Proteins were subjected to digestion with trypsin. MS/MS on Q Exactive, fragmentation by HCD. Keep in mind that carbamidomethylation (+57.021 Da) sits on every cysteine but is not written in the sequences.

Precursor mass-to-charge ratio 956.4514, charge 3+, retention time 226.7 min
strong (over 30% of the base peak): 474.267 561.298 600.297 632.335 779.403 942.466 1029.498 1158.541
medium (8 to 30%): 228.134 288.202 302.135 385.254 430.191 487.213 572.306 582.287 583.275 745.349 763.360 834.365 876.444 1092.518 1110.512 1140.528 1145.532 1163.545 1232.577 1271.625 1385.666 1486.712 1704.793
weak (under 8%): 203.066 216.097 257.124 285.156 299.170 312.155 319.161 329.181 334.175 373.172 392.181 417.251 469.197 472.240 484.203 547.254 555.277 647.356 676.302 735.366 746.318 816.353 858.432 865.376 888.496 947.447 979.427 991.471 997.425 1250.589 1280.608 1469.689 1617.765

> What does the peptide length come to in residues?
Residues: 26.

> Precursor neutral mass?
2866.332 Da, which is the difference m/z − 1.00728 multiplied by 3.

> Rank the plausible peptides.
SDVQGLYLDTASMTNLESYFASGELR
Conf.: 99%

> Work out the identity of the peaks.
* 288.202 = y2
* 474.267 = y4
* 561.298 = y5
* 632.335 = y6
* 779.403 = y7
* 942.466 = y8
* 1029.498 = y9
* 1158.541 = y10
* 1271.625 = y11
* 1385.666 = y12
* 1486.712 = y13
* 1617.765 = y14
* 1704.793 = y15
* 203.066 = b2
* 302.135 = b3
* 430.191 = b4
* 487.213 = b5
* 600.297 = b6
* 763.360 = b7
* 876.444 = b8
* 991.471 = b9
* 1092.518 = b10
* 1163.545 = b11
* 1250.589 = b12
* 1140.528 = y10-H2O
* 1469.689 = y13-NH3
* 582.287 = b6-H2O
* 583.275 = b6-NH3
* 745.349 = b7-H2O
* 858.432 = b8-H2O
* 1232.577 = b12-H2O
* 572.306 = a6
* 735.366 = a7
* 216.097 = int(TN)
* 228.134 = int(VQ)
* 285.156 = int(VQG)
* 299.170 = int(QGL)
* 329.181 = int(TNL)
* 334.175 = int(GLY)
* 392.181 = int(YLD)

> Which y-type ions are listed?
y2, y4, y5, y6, y7, y8, y9, y10, y11, y12, y13, y14 and y15.

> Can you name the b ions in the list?
b2, b3, b4, b5, b6, b7, b8, b9, b10, b11 and b12.

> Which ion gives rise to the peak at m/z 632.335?
The peak at m/z 632.335 is the ion y6, which here means the last 6 residues (ASGELR), charge 1+.